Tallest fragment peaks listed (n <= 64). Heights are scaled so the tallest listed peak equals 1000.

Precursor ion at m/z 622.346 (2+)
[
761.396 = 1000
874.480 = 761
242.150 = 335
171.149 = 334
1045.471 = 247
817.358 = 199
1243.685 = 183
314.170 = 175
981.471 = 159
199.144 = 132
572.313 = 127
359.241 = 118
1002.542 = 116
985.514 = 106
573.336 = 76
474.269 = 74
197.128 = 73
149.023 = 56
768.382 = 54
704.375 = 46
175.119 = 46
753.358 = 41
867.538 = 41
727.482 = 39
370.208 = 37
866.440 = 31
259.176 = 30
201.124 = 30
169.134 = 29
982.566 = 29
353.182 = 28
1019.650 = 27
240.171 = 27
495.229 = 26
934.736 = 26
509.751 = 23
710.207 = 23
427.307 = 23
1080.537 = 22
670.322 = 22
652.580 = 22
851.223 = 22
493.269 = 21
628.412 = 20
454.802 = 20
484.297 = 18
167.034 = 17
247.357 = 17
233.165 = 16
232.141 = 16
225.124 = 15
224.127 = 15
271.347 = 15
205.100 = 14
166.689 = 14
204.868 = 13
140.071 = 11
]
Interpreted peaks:
ion	m/z
y(1)	175.119
b(3)	242.150
b(4)-NH3	353.182
y(3)	359.241
b(4)	370.208
y(4)	474.269
y(5)	573.336
y(6)	704.375
y(7)	761.396
y(8)	874.480
y(9)-NH3	985.514
y(9)	1002.542
parent	1243.685
Putative peptide: GALQLGMVDIAR (confidence 99%)
Modifications: none | Chemical formula: C53H94N16O16S | Explained intensity: 56% | Bonds covered: 8 of 11 | Organism: Mus musculus | Precursor neutral mass: 1242.677 Da | Order not shown by the fragments: G1-L3, I10-A11

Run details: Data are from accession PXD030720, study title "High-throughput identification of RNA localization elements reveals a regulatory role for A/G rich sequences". Sampled organism(s): Mus musculus. Experimental condition: material: RNA pull-down eluate from differentiated neuronal cell lysate; extract: desthiobiotinylated RNA affinity purification. The protein sample was treated with trypsin for digestion. Tandem mass spectra were obtained on Q Exactive HF. Note that fragments of known charge are reported as if singly charged.